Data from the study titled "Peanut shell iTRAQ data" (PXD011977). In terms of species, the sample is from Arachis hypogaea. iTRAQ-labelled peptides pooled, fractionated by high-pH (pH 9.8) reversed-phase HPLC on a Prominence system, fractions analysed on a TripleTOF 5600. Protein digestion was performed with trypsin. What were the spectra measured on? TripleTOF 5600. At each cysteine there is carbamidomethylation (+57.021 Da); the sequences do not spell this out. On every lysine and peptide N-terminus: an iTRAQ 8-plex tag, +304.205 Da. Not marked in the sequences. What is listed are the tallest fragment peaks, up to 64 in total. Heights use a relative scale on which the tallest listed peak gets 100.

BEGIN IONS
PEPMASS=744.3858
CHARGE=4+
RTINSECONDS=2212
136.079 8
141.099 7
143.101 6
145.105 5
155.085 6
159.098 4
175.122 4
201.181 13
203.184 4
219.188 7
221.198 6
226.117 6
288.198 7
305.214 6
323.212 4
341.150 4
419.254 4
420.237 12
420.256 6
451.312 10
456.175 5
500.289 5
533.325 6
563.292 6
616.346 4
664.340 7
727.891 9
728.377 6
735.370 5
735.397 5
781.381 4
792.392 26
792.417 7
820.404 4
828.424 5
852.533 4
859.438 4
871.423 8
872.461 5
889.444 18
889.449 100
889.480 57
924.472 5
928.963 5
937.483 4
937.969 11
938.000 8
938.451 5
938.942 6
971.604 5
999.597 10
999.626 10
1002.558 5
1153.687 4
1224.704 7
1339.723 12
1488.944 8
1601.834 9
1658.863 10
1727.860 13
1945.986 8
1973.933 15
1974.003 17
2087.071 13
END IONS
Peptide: DKFPGANDFGSEVIPGATSIGMR (prob. 0.99)
PTMs: only the fixed ones | Monoisotopic mass: 2973.5480 Da | Error: -11.4 ppm | Matched intensity: 38% | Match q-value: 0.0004 | Neutral mass: 2973.514 Da | Order not fixed by the main ion series: P4-G5, N7-E12, S19-M22
Explained peaks: 175.122 [y1] | 563.292 [y5] | 664.340 [y6] | 735.370 [y7] | 792.392 [y8] | 889.449 [y9] | 1002.558 [y10] | 420.237 [b1] | 852.533 [b2] | 999.597 [b3] | 1153.687 [b5] | 1224.704 [b6] | 937.483 [b12 2+] | 871.423 [y9-H2O] | 792.417 [b9-NH3 2+] | 1727.860 [b11-NH3] | 928.963 [b12-NH3 2+] | 971.604 [a3] | 226.117 [internal PGA]